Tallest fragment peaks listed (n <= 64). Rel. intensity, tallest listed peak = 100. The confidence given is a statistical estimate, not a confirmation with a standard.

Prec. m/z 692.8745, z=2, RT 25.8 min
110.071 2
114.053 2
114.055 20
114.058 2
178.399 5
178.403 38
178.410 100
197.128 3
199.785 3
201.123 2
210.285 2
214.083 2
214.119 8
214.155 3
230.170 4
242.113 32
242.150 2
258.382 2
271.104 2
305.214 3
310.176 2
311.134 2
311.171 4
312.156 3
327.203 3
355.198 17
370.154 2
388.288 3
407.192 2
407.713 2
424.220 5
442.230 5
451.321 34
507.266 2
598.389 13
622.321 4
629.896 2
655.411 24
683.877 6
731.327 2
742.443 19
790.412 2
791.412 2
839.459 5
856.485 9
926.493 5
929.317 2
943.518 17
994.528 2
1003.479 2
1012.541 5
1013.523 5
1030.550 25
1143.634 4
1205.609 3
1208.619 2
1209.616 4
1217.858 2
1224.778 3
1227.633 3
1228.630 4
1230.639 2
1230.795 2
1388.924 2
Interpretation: [Acetyl]-AQISSNSGFK[TMTpro]
Probability: 0.99
Formula: C54[13C]7H98N14[15N]2O20 | Error: +1.8 ppm | Explained intensity: 53% | Bonds covered: 9 of 9 | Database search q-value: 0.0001 | Precursor neutral mass: 1383.734 Da | Order not shown by the fragments: none
Explained peaks:
110.071 2 ?
114.053 2 ?
114.055 20 b1
114.058 2 ?
178.399 5 ?
178.403 38 ?
178.410 100 ?
197.128 3 ?
199.785 3 ?
201.123 2 int IS
210.285 2 ?
214.083 2 ?
214.119 8 a2
214.155 3 int QI-28
230.170 4 ?
242.113 32 b2
242.150 2 int QI
258.382 2 ?
271.104 2 ?
305.214 3 intact tag
310.176 2 ?
311.134 2 ?
311.171 4 ?
312.156 3 ?
327.203 3 a3
355.198 17 b3
370.154 2 ?
388.288 3 ?
407.192 2 ?
407.713 2 ?
424.220 5 b4-18
442.230 5 b4
451.321 34 y1
507.266 2 y7-17^2+
598.389 13 y2
622.321 4 ?
629.896 2 ?
655.411 24 y3
683.877 6 ?
731.327 2 ?
742.443 19 y4
790.412 2 ?
791.412 2 ?
839.459 5 y5-17
856.485 9 y5
926.493 5 y6-17
929.317 2 ?
943.518 17 y6
994.528 2 ?
1003.479 2 ?
1012.541 5 y7-18
1013.523 5 y7-17
1030.550 25 y7
1143.634 4 y8
1205.609 3 ?
1208.619 2 ?
1209.616 4 ?
1217.858 2 ?
1224.778 3 ?
1227.633 3 ?
1228.630 4 ?
1230.639 2 ?
1230.795 2 ?
1388.924 2 ?

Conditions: The sample analysed here came from Homo sapiens. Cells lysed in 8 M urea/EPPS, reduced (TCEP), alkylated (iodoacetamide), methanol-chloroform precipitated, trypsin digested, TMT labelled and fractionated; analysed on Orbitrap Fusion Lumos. The protein sample was treated with trypsin for digestion. Mass spectrometer Orbitrap Fusion Lumos, fragmentation HCD.